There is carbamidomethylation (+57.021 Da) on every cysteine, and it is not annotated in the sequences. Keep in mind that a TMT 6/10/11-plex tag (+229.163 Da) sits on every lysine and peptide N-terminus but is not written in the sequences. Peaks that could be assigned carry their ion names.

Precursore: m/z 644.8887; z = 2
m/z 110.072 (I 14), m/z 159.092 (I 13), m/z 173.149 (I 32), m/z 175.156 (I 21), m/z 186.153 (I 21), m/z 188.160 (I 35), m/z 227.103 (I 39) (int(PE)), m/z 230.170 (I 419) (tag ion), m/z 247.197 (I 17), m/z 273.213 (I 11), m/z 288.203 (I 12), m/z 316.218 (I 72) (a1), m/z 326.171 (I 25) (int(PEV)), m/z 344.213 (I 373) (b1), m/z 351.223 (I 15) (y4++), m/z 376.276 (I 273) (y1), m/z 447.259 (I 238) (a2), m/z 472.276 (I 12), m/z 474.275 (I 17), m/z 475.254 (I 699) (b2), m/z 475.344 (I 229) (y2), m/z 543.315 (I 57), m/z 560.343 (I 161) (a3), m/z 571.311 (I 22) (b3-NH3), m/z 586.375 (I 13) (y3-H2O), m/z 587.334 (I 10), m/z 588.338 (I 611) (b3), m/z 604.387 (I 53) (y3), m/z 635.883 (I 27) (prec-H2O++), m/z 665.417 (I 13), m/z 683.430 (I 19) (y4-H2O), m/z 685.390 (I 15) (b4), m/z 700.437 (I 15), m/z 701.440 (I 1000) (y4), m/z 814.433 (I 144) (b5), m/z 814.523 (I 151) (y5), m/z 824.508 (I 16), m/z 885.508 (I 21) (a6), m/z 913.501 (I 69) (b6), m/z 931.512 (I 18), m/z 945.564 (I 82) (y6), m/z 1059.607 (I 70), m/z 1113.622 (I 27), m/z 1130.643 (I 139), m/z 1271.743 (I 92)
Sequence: NMLPEVK (near certain, 99%)
Elemental formula: C52[13C]8H103N11[15N]2O15S | Theoretical neutral mass: 1287.7626 Da | Mass error: +0.2 ppm | Cleavages seen: 6 of 6 | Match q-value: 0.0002 | Source protein: Glycerol kinase (glpK, P63741)

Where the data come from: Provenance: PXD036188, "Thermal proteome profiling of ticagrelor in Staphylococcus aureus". Sampled organism(s): Staphylococcus aureus. Cleaved with trypsin. Run on Q Exactive.